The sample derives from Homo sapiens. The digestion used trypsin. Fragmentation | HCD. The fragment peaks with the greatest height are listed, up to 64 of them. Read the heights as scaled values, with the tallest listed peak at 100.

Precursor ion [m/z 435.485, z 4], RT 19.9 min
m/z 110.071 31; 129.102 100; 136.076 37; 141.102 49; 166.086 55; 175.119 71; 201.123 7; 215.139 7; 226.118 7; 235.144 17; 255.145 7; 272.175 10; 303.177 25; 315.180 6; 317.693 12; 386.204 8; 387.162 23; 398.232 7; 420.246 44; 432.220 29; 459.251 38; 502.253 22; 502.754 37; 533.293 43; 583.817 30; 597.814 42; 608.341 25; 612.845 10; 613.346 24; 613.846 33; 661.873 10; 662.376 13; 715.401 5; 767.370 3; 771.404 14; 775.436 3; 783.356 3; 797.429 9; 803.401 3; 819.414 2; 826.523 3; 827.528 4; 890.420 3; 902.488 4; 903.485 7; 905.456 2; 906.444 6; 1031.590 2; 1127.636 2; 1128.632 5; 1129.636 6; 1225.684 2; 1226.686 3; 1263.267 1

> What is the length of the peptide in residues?
It has 14 residues.

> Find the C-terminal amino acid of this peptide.
R = arginine.

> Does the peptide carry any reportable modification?
No.

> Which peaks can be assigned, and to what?
y1 at 175.119; y2 at 303.177; y3 at 432.220; b7^2 at 420.246; b9^2 at 533.293; b10^2 at 597.814

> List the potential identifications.
RLSQRPTPEELEQR
Match probability: 0.98

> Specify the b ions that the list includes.
b7, b9 and b10.